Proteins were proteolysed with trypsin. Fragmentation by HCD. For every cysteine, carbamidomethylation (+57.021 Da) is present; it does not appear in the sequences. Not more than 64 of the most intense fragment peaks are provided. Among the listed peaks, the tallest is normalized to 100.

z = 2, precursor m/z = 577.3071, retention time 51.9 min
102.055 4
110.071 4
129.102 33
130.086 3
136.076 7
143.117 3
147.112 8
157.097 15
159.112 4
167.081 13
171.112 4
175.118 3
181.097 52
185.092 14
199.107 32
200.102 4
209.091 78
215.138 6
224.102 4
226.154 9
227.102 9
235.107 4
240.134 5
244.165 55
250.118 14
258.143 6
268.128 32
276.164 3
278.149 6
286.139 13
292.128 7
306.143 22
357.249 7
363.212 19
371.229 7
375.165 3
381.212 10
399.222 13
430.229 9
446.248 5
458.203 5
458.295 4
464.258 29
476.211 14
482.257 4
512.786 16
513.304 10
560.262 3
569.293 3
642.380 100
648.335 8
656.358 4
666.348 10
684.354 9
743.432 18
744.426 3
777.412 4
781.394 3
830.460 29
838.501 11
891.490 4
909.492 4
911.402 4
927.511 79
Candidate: EPPSTPSTLPK
Probability correct: 99%
Modifications: none | Formula: C51H84N12O18 | Theoretical neutral mass: 1152.6027 Da | Mass error: -2.6 ppm | Bonds covered: 9 of 10 | Measured neutral mass: 1152.600 Da | Stretches of unproven order: P6-S7
Assignments: 102.055 is a1 | 129.102 is y1-H2O | 130.086 is y1-NH3 | 147.112 is y1 | 157.097 is int(PS-CO) | 167.081 is int(PS-H2O) | 185.092 is int(PS) | 199.107 is a2 | 209.091 is b2-H2O | 215.138 is int(TL) | 226.154 is y2-H2O | 227.102 is b2 | 244.165 is y2 | 268.128 is int(PST-H2O) | 286.139 is int(PST) | 306.143 is b3-H2O | 357.249 is y3 | 363.212 is y7-H2O^2+ | 399.222 is int(PSTL) | 458.295 is y4 | 464.258 is y9^2+ | 512.786 is y10^2+ | 642.380 is y6 | 743.432 is y7 | 830.460 is y8 | 927.511 is y9